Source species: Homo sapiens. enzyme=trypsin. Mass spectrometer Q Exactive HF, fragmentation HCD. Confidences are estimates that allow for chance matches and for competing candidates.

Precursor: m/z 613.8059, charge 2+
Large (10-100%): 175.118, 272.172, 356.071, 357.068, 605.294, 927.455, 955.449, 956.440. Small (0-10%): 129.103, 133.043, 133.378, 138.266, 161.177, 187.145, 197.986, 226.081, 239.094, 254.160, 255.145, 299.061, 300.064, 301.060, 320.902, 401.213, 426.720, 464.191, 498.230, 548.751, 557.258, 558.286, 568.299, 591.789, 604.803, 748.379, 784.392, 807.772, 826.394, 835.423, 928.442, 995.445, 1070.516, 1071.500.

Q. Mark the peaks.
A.
y1 +R: 175.118
y2 +P: 272.172
y3 +E: 401.213
y7++: 426.720
y9++ +TC[+57.0215]: 557.258
b7: 826.394
b8 +E: 955.449
y2-H2O: 254.160
y2-NH3: 255.145
y6-NH3: 748.379
y7-NH3: 835.423
y8-NH3: 995.445
y8-NH3++: 498.230
y9-NH3++: 548.751
a2: 187.145
p-H2O++: 604.803
p-NH3++: 605.294
imm(C(cam)): 133.043

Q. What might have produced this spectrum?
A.
#1 ITC[+57.0215]SAHREPR [very strong, 98%]

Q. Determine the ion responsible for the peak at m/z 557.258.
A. The ion y9++ gives the peak at m/z 557.258; it corresponds to the last 9 residues (TCSAHREPR), charge 2+.

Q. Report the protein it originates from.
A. Scavenger receptor cysteine-rich type 1 protein M130 (CD163, Q86VB7), residues 470 to 479.

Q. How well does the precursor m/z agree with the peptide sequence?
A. The error is -1.1 ppm relative to the theoretical m/z of 613.8066.